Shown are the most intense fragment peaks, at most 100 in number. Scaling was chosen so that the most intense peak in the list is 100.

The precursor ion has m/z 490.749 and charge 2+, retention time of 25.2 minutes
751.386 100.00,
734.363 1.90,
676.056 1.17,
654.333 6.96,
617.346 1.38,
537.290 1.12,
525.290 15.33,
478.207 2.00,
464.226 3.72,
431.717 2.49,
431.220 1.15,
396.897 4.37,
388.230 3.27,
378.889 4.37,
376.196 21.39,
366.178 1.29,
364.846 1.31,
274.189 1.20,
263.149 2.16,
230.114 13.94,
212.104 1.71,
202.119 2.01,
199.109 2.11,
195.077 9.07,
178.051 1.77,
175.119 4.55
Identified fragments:
m/z 175.119: y1
m/z 274.189: y2
m/z 388.230: y3
m/z 525.290: y4
m/z 263.149: y4 2+
m/z 654.333: y5
m/z 751.386: y6
m/z 376.196: y6 2+
m/z 230.114: b2
m/z 734.363: y6-NH3
m/z 431.220: y7-H2O 2+
m/z 431.717: y7-NH3 2+
m/z 212.104: b2-H2O
m/z 202.119: a2
m/z 478.207: internal-PEHN
Top hit: TQPEHNVR
How sure: 99%
Modified residues: none; Chemical formula: C40H65N15O14; Matched intensity: 85%; Backbone bonds with an ion: 6 of 7; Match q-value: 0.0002

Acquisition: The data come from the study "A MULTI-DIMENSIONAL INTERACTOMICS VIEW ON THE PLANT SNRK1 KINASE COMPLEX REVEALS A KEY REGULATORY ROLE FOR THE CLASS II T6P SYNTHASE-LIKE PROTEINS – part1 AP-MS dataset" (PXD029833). The sample was sourced from Arabidopsis thaliana. Digestion enzyme: trypsin.